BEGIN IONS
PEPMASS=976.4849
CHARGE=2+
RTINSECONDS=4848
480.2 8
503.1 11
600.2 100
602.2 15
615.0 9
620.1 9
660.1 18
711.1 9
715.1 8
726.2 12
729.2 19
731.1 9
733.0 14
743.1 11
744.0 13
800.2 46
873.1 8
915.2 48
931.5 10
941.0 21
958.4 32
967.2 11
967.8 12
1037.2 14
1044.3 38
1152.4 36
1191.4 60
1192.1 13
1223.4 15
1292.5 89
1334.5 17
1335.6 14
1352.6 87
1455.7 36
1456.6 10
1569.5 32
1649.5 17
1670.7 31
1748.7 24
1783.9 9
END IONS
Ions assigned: 503.1 is y5 | 600.2 is y6 | 729.2 is y7 | 800.2 is y8 | 915.2 is y9 | 1044.3 is y10 | 1191.4 is y11 | 1292.5 is y12 | 1455.7 is y13 | 1569.5 is y14 | 1670.7 is y15 | 1783.9 is y16 | 941.0 is y17^2 | 660.1 is b6 | 1037.2 is b9 | 1152.4 is b10 | 1223.4 is b11 | 1352.6 is b12 | 1649.5 is b15 | 1748.7 is b16 | 480.2 is b5-NH3 | 743.1 is b7-H2O | 744.0 is b7-NH3 | 1334.5 is b12-H2O | 733.0 is a7 | 967.2 is precursor-H2O^2 | 1335.6 is b12-H2O iso1 | 1456.6 is y13 iso1
Leading candidate: APLTNYTFEDAEPSIVGK, firm, 99%
Theoretical neutral mass: 1950.9575 Da
Error: -1.1 ppm
Explained intensity: 85%
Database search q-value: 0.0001
Measured neutral mass: 1950.955 Da
Order taken from the database: S14-I15, G17-K18

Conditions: Digested with trypsin. The instrument in this experiment was Orbitrap Fusion Lumos; ions were fragmented by CID. Fragment masses are of low resolution, good to about 0.5 m/z.